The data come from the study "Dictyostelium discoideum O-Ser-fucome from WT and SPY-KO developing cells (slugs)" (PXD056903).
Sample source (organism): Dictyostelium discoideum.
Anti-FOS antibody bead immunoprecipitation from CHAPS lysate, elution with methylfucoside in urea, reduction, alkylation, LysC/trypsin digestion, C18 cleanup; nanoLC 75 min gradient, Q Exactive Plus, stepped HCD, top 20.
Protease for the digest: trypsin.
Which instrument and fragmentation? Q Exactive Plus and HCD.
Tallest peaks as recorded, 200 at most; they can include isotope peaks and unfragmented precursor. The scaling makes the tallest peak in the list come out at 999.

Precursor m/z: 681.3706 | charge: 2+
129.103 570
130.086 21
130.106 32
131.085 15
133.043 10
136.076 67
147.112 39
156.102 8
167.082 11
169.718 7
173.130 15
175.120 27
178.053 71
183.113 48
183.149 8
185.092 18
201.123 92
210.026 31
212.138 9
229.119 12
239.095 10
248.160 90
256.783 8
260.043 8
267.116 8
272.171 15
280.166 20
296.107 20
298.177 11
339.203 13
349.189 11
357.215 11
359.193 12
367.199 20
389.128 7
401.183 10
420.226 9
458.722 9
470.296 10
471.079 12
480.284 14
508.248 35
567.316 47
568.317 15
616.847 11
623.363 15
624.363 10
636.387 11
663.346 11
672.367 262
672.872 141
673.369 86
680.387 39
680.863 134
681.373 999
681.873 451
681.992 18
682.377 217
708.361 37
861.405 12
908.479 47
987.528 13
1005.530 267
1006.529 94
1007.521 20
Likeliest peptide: EVKPSLSLMETK (0.99)
Chemical formula: C59H104N14O20S | Calculated monoisotopic mass: 1360.7272 Da | Cleavages seen: 8 of 11 | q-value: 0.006 | Protein match: Uncharacterized protein (DDB_G0274407, Q86KA1) | Residues: 135-146 | Species: Dictyostelium discoideum | Stretches of unproven order: S5-L6, S7-L8, M9-E10
Peak identities: 681.373 parent^2, 129.103 y1-18, 681.873 parent^2+i, 1005.530 y9, 672.367 parent-18^2, 682.377 parent^2+2i, 672.872 parent-18^2+i, 1006.529 y9+i, 201.123 a2, 248.160 y2, 673.369 parent-18^2+2i, 567.316 y10^2, 908.479 y8, 147.112 y1, 708.361 y6, 508.248 y4, 130.106 y1-18+i, 130.086 y1-17, 280.166 internal-PSL-18, 185.092 internal-PS, 987.528 y9-18, 339.203 b3-18, 359.193 y3-18, 229.119 b2, 616.847 y11^2, 298.177 internal-PSL, 357.215 b3, 167.082 internal-PS-18